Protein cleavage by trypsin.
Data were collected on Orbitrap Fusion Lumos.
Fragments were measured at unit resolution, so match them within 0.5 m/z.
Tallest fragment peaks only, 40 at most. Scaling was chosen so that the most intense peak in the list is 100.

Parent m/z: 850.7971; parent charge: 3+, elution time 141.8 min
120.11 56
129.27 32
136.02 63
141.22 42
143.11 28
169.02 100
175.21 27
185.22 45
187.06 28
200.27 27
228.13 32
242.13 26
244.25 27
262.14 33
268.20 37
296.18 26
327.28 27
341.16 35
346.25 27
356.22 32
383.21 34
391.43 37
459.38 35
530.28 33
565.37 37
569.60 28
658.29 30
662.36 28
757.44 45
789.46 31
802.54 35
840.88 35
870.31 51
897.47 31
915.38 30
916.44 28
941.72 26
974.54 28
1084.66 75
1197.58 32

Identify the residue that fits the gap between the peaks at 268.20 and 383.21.
The step is 115.01; aspartate (D) has residue mass 115.03 and matches it.

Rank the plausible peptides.
PAVDGIDSDLQNKIDVIVQALAGAK (99%)

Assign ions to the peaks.
a2 at 141.22, b2 at 169.02, y2-18 at 200.27, b3 at 268.20, y4 at 346.25, b4 at 383.21, y5 at 459.38, y6 at 530.28, y7 at 658.29, y8 at 757.44, b16^2+ or y16^2+ at 840.88, b9 or y9 at 870.31, b17^2+ at 897.47, y18^2+ at 941.72, y11 or y21^2+ at 1084.66, y12 at 1197.58

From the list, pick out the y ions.
y4, y5, y6, y7, y8, y12 and y18.

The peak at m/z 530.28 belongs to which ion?
The ion y6 gives the peak at m/z 530.28; it corresponds to the last 6 residues (ALAGAK), charge 1+.

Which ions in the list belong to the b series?
b2, b3, b4 and b17.